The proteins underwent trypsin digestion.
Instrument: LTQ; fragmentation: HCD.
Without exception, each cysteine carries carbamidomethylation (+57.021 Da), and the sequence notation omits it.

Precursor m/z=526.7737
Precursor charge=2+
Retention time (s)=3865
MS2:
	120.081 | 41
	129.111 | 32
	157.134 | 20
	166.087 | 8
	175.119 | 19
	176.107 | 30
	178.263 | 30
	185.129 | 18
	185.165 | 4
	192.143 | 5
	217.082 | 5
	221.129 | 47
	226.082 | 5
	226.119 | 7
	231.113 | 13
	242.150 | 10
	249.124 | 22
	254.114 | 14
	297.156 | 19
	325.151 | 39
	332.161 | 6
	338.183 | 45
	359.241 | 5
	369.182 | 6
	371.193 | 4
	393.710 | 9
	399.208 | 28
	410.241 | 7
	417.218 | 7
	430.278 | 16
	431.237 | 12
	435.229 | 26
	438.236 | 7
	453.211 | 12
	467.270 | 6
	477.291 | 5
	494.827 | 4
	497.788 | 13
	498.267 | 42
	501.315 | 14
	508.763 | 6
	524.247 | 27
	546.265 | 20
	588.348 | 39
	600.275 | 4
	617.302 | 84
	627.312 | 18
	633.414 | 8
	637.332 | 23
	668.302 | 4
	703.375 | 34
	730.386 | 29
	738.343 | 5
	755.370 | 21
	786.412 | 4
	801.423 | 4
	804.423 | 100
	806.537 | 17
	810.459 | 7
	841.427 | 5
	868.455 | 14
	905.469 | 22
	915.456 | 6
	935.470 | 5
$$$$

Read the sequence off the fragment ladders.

The uncharged mass of the precursor at m/z 526.7737 (2+) is 1051.533 Da.

y series from the C-terminal end, starting value H2O + H+ (19.018):
y1 175.119: +156.101 = R
y3 359.241: +184.122 = a gap consistent with A + L/I
y4 430.278: +71.037 = A
y5 501.315: +71.037 = A
y6 588.348: +87.033 = S
y7 703.375: +115.027 = D
y8 804.423: +101.048 = T
y9 905.469: +101.046 = T
Spacing between the final y ion and MH+: 147.07 = F

From these steps alone: FTTDSAA[184.122]R.

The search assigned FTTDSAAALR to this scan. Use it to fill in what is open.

184.122 = AL (calculated 184.121)
The whole peptide comes to 1051.530 Da, against 1051.533 measured.

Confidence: very high
Fragment ions: Imm-F = 120.081, y1 = 175.119, a2 = 221.129, b2-H2O = 231.113, b2 = 249.124, b3-H2O = 332.161, y3 = 359.241, y8-H2O^2 = 393.710, y4 = 430.278, y5 = 501.315, y6 = 588.348, y7 = 703.375, y8-H2O = 786.412, y8 = 804.423, y9 = 905.469